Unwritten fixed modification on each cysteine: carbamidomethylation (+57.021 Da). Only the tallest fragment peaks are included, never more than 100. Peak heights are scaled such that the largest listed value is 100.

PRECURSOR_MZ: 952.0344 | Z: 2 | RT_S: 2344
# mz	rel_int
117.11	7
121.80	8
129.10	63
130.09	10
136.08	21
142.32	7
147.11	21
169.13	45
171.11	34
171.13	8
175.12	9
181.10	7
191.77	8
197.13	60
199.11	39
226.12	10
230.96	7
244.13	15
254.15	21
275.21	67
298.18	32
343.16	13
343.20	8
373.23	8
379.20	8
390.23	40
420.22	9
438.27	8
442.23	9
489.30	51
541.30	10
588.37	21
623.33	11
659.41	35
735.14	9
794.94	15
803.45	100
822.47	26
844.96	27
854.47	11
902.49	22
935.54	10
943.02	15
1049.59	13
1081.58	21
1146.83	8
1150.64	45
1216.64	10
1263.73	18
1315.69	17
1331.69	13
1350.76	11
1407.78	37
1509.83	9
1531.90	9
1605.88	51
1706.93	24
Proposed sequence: VPTPTGSLTNLYAVVDKK
Estimated confidence: 99%
Chemical formula: C86H143N21O27; Precursor mass error: +4.2 ppm; Cleavages seen: 15 of 17; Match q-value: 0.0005; Order not shown by the fragments: P4-T5, N10-L11
Explained peaks: 129.10 y1-H2O+, 130.09 y1-NH3+, 136.08 imm. Y, 147.11 y1+, 169.13 a2+, 171.11 int AV, 181.10 int PT-H2O, 197.13 b2+, 199.11 int PT, 244.13 int DK, 275.21 y2+, 298.18 b3+, 343.16 int PTGS, 343.20 int VDK, 390.23 y3+, 489.30 y4+, 588.37 y5+, 659.41 y6+, 794.94 y15-NH3++, 803.45 y15++, 822.47 y7+, 844.96 y16-H2O++, 854.47 b9+, 902.49 y17++, 943.02 prec-H2O++, 1049.59 y9+, 1081.58 b11+, 1150.64 y10+, 1263.73 y11+, 1315.69 b13+, 1350.76 y12+, 1407.78 y13+, 1605.88 y15+, 1706.93 y16+

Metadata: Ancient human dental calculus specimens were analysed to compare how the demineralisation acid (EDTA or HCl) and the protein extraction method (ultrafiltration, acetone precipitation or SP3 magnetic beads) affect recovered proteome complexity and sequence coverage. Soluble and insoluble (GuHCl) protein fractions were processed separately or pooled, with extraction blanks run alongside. Experimental condition: organism: Homo sapiens; material: ancient dental calculus; protein fraction: insoluble (GuHCl). enzyme=trypsin.